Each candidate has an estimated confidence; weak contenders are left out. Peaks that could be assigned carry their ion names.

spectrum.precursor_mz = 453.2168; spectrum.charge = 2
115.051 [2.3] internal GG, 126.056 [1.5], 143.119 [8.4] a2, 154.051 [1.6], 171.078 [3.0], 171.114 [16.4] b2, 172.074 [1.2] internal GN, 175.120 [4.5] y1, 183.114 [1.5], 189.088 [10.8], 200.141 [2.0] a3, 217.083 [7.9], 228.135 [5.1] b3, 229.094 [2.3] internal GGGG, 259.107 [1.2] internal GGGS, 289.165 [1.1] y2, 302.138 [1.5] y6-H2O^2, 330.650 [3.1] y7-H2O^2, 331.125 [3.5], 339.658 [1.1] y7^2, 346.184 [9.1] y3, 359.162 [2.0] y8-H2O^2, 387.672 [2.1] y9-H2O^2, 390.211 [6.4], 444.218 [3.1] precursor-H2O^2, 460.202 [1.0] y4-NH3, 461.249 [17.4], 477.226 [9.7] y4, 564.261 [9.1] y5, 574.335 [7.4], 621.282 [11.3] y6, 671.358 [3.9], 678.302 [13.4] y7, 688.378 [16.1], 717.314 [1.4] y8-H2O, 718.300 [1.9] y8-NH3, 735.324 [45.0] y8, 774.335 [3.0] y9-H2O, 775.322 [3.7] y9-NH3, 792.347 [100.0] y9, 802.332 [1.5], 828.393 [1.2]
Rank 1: LGGGGSMGNR
How sure: probable
Other contenders: -
PTMs: none
Molecular formula: C34H60N14O13S
Calculated monoisotopic mass: 904.4185 Da
Share of listed intensity explained: 76%
Backbone bonds with an ion: 9 of 9
Source protein: Tim44 domain-containing protein (C3Y92_04160, A0A4P6HMY5)
Position in protein: 37-46
Precursor neutral mass: 904.419 Da
Likely interfering peptide: SENLASQR [z=2] - 217.083 b2; 331.125 b3; 390.211 y3; 461.249 y4; 574.335 y5; 688.378 y6

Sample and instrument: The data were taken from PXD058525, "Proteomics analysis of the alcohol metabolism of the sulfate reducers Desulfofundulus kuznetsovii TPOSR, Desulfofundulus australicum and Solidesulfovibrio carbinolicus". Sample conditions: material: cells; genotype: wild type; treatment: electron donor: ethanol; dose: 20 mM; medium: sulfate basal medium with cobalt and vitamin B12; time: mid-exponential phase. The proteins were cleaved with trypsin. Tandem mass spectra were obtained on Orbitrap Exploris 480 by means of HCD fragmentation.